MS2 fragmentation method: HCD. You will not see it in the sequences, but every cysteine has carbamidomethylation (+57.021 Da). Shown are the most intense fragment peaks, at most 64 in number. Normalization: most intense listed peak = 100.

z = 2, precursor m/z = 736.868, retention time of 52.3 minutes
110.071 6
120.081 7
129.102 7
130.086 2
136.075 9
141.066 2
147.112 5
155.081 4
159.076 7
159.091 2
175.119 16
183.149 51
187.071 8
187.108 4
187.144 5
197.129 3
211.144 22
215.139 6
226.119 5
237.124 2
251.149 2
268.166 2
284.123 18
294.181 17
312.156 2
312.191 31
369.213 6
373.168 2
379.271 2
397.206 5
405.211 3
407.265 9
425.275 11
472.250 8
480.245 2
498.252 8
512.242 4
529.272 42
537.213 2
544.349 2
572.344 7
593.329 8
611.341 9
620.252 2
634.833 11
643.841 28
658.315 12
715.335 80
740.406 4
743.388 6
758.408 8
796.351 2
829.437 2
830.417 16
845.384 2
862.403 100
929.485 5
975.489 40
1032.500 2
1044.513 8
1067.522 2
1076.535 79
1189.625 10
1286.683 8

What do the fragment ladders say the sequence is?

The neutral mass of the precursor (m/z 736.868, 2+) is 1471.721 Da.

y series, C-terminal residue first, counted from water plus a proton (19.018):
y1 175.119: +156.101 = R
y(n) 472.250: +297.131 = a gap, left open
y(n) 529.272: +57.022 = G
y(n) 658.315: +129.043 = E
y(n) 715.335: +57.020 = G
y(n) 862.403: +147.068 = F
y(n) 975.489: +113.086 = L/I
y(n) 1076.535: +101.046 = T
y(n) 1189.625: +113.090 = L/I
y(n) 1286.683: +97.058 = P
Spacing between the final y ion and MH+: 186.05 = tentatively A + D, or E + G, order unknown

We read the b series from the N-terminus, starting from a proton (1.007):
b(n) 187.071: +186.064 = tentatively W, or A + D, or E + G, order unknown
b(n) 284.123: +97.052 = P
b(n) 397.206: +113.083 = L/I
b(n) 498.252: +101.046 = T
b(n) 611.341: +113.089 = L/I
b(n) 758.408: +147.067 = F

That gives [186.064]PLTLFGEG[297.131]R; these steps do not settle the rest. L is written for L/I.

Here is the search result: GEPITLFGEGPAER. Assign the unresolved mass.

186.064 Da is GE, whose residues add up to 186.064.
297.131 Da is PAE, whose residues add up to 297.132.
The peptide's calculated mass is 1471.731 Da.

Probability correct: 99%
Fragment matches: 120.08 [imm F], 155.08 [internal GP], 159.08 [a2], 175.12 [y1], 183.15 [internal PI-CO], 187.07 [b2], 187.14 [internal IT-CO], 197.13 [internal IT-H2O], 211.14 [internal PI], 215.14 [internal IT], 226.12 [internal GPA], 284.12 [b3], 294.18 [internal PIT-H2O], 312.19 [internal PIT], 369.21 [a4], 397.21 [b4], 425.28 [internal PITL], 472.25 [y4], 480.25 [b5-H2O], 498.25 [b5], 512.24 [y5-NH3], 529.27 [y5], 572.34 [internal PITLF], 593.33 [b6-H2O], 611.34 [b6], 634.83 [y12-H2O^2], 643.84 [y12^2], 658.32 [y6], 715.34 [y7], 758.41 [b7], 845.38 [y8-NH3], 862.40 [y8], 975.49 [y9], 1076.54 [y10], 1189.63 [y11], 1286.68 [y12]